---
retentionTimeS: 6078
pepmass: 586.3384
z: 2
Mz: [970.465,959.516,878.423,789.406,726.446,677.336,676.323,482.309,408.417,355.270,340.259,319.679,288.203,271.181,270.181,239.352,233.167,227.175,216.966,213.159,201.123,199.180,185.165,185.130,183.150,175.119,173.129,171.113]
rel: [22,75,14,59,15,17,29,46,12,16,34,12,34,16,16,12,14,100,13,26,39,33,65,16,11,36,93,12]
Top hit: LVGIITDGDLR
Estimated probability: 99%
Lower-ranked matches: none close
Formula: C51H90N14O17
Calculated monoisotopic mass: 1170.6608 Da
Mass error: +1.2 ppm
Matched intensity: 57%
Bond coverage: 6 of 10
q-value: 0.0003
Source protein: Uncharacterized phosphosugar isomerase aq_1546 (aq_1546, O67500)
Location: 242-252
Species: Aquifex aeolicus
Peak assignments:
ion	m/z
y1 +R	175.119
y2 +L	288.203
y6	676.323
y7 +I	789.406
y9 +GI	959.516
b2 +LV	213.159
b3 +G	270.181
y2-NH3	271.181
a2	185.165
int(GI)	171.113
int(II-CO)	199.180
int(II)	227.175

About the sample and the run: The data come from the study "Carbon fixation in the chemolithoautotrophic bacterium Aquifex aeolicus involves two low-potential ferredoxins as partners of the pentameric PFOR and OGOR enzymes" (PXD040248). Origin (species): Aquifex aeolicus. Sample details: strain: VF5; material: cells; medium: SME mineral medium with H2/CO2 and thiosulfate; time: late exponential phase; extract: soluble fraction. Peptides were generated by digestion with trypsin. Data were collected with HCD fragmentation on Q Exactive.